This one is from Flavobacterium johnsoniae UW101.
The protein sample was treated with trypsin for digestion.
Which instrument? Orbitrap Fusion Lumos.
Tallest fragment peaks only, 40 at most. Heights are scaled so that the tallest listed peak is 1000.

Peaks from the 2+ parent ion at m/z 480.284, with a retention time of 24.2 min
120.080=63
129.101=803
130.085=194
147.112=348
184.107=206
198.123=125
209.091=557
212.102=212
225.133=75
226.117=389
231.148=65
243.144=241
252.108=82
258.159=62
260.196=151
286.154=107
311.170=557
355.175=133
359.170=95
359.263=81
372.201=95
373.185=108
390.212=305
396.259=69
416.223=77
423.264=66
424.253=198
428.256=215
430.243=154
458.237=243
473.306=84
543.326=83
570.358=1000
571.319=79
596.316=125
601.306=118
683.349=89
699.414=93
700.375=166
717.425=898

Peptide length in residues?
Its length is 8 residues.

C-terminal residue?
K (lysine).

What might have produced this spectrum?
NKFPNVIK
Chance of being right: 99%

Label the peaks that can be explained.
147.11 y(1) | 260.20 y(2) | 359.26 y(3) | 473.31 y(4) | 570.36 y(5) | 717.43 y(6) | 423.26 y(7)^2 | 243.14 b(2) | 390.21 b(3) | 601.31 b(5) | 700.38 b(6) | 129.10 y(1)-H2O | 130.09 y(1)-NH3 | 225.13 b(2)-H2O | 226.12 b(2)-NH3 | 372.20 b(3)-H2O | 373.19 b(3)-NH3 | 683.35 b(6)-NH3 | 184.11 internal PN-CO | 212.10 internal PN | 311.17 internal PNV | 359.17 internal FPN | 424.25 internal PNVI | 458.24 internal FPNV | 120.08 F immonium